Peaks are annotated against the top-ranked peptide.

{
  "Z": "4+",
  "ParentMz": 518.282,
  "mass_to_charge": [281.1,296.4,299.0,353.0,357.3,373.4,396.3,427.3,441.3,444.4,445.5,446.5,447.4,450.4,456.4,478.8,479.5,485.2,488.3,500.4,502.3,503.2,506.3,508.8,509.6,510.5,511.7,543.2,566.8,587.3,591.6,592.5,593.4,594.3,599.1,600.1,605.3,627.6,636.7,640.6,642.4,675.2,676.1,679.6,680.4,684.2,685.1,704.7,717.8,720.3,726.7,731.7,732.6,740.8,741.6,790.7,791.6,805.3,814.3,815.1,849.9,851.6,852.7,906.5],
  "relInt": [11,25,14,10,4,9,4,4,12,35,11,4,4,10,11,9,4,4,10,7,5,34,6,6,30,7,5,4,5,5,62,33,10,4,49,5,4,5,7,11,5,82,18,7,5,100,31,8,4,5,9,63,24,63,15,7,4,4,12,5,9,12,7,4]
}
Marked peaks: [(373.4, "y3"), (444.4, "y4"), (591.6, "y5"), (296.4, "y5 2+"), (353.0, "y6 2+"), (679.6, "y13 2+"), (599.1, "y17 3+"), (640.6, "b12 2+"), (684.2, "b13 2+"), (456.4, "b13 3+"), (740.8, "b14 2+"), (814.3, "b15 2+"), (849.9, "b16 2+"), (445.5, "y4 M+1")]
Suggested sequence: YISHVLGHEADGSLFALLK
Match confidence: 0.99
Mods: none | Molecular formula: C96H148N24O27 | Calculated monoisotopic mass: 2069.0946 Da | Explained intensity: 41% | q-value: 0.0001 | Residues whose order the peaks leave open: Y1-I2, S3-L6, G7-G12, L17-K19

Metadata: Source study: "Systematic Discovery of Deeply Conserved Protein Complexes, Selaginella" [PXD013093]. This sample is of Selaginella moellendorffii origin. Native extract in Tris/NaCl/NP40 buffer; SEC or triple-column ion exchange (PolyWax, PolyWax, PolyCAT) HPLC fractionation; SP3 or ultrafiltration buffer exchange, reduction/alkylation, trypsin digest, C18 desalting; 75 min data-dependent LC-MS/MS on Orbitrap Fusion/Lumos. Experimental condition: run type: fraction series; material: green tissue; extract: native protein extract, size exclusion chromatography; fraction: SEC fraction 20. Proteins were digested with trypsin. Acquisition was done on Orbitrap Fusion Lumos. Fragment tolerance: 0.5 m/z.